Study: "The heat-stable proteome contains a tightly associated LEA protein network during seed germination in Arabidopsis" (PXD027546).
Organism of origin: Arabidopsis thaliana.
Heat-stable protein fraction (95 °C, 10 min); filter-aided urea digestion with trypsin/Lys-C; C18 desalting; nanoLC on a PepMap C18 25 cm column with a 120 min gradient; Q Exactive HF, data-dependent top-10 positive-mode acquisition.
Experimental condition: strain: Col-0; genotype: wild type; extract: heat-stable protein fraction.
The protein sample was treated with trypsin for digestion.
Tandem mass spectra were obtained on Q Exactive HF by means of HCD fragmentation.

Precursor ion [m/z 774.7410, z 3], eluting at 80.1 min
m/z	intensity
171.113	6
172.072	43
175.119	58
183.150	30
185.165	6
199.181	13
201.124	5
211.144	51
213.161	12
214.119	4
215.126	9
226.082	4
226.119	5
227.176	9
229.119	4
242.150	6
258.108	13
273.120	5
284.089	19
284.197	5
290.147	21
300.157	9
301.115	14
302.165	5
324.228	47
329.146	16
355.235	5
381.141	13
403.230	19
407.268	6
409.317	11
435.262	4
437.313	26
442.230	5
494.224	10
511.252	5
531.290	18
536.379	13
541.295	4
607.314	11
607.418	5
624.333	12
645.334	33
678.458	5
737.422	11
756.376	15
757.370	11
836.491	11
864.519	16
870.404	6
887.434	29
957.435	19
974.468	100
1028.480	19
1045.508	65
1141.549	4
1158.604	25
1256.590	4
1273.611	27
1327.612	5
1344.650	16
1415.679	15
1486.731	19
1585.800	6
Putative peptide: GNEPLILVAAADLASNQNQLDR (99%)
Calculated monoisotopic mass: 2321.1975 Da; Intensity explained: 87%; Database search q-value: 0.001; Taxon: Arabidopsis thaliana; Specificity: one end was not made by the enzyme
Assigned peaks:
y8	974.468
y9	1045.508
y1	175.119
internal PL	211.144
internal PLI	324.228
b2	172.072
y5	645.334
internal PL-CO	183.150
y7	887.434
y11	1273.611
internal PLIL	437.313
y2	290.147
b3-NH3	284.089
y3	403.230
y8-NH3	957.435
y14	1486.731
y9-NH3	1028.480
y4	531.290
internal AAAD	329.146
y12	1344.650
y13	1415.679
b3	301.115
internal PLILV	536.379
internal LI-CO	199.181
internal AAD	258.108
b4-NH3	381.141
internal LV	213.161
b6	624.333
b6-NH3	607.314
b7	737.422
b8	836.491
b5-NH3	494.224
internal LI	227.176
internal ADL	300.157
internal QL	242.150
internal LV-CO	185.165
y15	1585.800
internal VA	171.113
y7-NH3	870.404
internal DL-CO	201.124
internal PLILVA	607.418
internal LVA	284.197
internal LVAA	355.235
b5	511.252
a3	273.120
internal DL	229.119
internal AAA	214.119
y11-NH3	1256.590